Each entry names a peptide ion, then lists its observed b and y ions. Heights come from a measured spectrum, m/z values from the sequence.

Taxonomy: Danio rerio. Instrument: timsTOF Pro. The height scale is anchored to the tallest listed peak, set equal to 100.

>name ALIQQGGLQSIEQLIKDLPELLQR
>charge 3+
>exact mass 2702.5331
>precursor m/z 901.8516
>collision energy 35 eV
Peak m/z, INTENSITY %, assignment
298.213, 50, b3
426.271, 21, b4
492.280, 9, y8^2
554.330, 22, b5
556.327, 38, y9^2
612.869, 23, y10^2
658.388, 24, y5
669.411, 23, y11^2
755.441, 43, y6
781.457, 40, b8
797.962, 100, y13^2
854.504, 45, y14^2
868.525, 37, y7
898.020, 11, y15^2
918.515, 56, b17^2
962.049, 35, y16^2
975.057, 77, b18^2
983.552, 18, y8
1018.591, 9, y17^2
1047.102, 38, y18^2
1075.613, 55, y19^2
1139.642, 22, y20^2
1203.671, 40, y21^2
1260.213, 47, y22^2

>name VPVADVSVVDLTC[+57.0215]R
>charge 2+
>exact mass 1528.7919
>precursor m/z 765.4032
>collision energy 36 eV
Peak m/z, INTENSITY %, assignment
197.128, 22, b2
296.197, 60, b3
335.150, 23, y2
367.234, 55, b4
436.197, 44, y3
482.261, 26, b5
549.281, 100, y4
581.329, 23, b6
664.308, 28, y5
668.361, 11, b7
763.377, 52, y6
767.430, 36, b8
862.445, 49, y7
866.498, 23, b9
949.477, 30, y8
981.525, 42, b10
1048.546, 23, y9
1163.573, 15, y10
1234.610, 25, y11
1333.678, 24, y12
1430.731, 15, y13

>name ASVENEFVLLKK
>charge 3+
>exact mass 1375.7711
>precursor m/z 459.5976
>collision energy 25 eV
Peak m/z, INTENSITY %, assignment
275.208, 46, y2
300.726, 83, y5^2
388.292, 51, y3
495.803, 100, y8^2
501.230, 23, b5
501.376, 51, y4
560.324, 54, y9^2
600.444, 86, y5
609.858, 86, y10^2
630.273, 43, b6
653.374, 37, y11^2
747.513, 14, y6
777.341, 17, b7
1119.641, 35, y9

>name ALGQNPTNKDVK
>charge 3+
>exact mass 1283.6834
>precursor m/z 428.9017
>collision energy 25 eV
Peak m/z, INTENSITY %, assignment
246.181, 35, y2
302.177, 24, y5^2
361.208, 22, y3
370.208, 18, b4
401.227, 100, y7^2
458.248, 73, y8^2
484.251, 14, b5
489.303, 7, y4
522.278, 32, y9^2
550.788, 52, y10^2
603.346, 43, y5
607.330, 39, y11^2
704.394, 6, y6
801.446, 72, y7
915.489, 29, y8

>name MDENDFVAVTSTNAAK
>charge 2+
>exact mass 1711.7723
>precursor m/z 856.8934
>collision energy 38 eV
Peak m/z, INTENSITY %, assignment
247.075, 83, b2
289.187, 40, y3
376.117, 100, b3
403.230, 60, y4
490.160, 79, b4
504.278, 44, y5
591.310, 43, y6
605.187, 71, b5
692.357, 74, y7
752.256, 67, b6
791.426, 39, y8
851.324, 32, b7
862.463, 15, y9
922.361, 12, b8
961.531, 14, y10
1021.430, 14, b9
1108.600, 72, y11
1223.627, 26, y12
1337.670, 33, y13

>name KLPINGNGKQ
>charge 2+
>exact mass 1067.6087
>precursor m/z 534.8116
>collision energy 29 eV
Peak m/z, INTENSITY %, assignment
242.186, 25, b2
275.171, 10, y2
332.193, 30, y3
339.239, 12, b3
446.236, 4, y4
452.323, 12, b4
503.257, 22, y5
566.366, 18, b5
617.300, 87, y6
623.388, 9, b6
730.384, 43, y7
737.430, 10, b7
794.452, 19, b8
827.437, 100, y8
922.547, 8, b9
940.521, 8, y9

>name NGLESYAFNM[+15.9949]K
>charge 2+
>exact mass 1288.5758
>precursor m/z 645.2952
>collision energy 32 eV
Peak m/z, INTENSITY %, assignment
285.156, 23, b3
294.148, 26, y2
408.191, 30, y3
414.198, 5, b4
501.230, 21, b5
555.260, 25, y4
626.297, 100, y5
789.360, 16, y6
876.392, 5, y7
1005.435, 21, y8
1118.519, 12, y9

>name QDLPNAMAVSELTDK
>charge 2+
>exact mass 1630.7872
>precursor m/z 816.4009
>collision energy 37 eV
Peak m/z, INTENSITY %, assignment
244.093, 34, b2
262.140, 31, y2
357.177, 100, b3
363.187, 26, y3
454.230, 15, b4
476.271, 29, y4
568.273, 23, b5
605.314, 10, y5
639.310, 32, b6
692.346, 62, y6
770.350, 19, b7
791.415, 15, y7
841.387, 12, b8
862.452, 17, y8
940.456, 5, b9
993.492, 27, y9
1064.529, 13, y10
1178.572, 5, y11
1275.625, 5, y12

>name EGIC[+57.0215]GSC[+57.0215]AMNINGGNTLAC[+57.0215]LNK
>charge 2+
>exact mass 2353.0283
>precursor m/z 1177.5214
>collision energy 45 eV
Peak m/z, INTENSITY %, assignment
261.156, 67, y2
300.155, 53, b3
374.240, 36, y3
460.186, 42, b4
517.208, 46, b5
534.270, 100, y4
604.240, 42, b6
605.308, 68, y5
718.392, 18, y6
819.439, 42, y7
835.307, 10, b8
933.482, 22, y8
966.348, 50, b9
990.504, 19, y9
1047.525, 23, y10
1080.391, 10, b10
1161.568, 30, y11
1193.475, 21, b11
1274.652, 10, y12
1307.518, 10, b12
1388.695, 18, y13
1421.561, 11, b14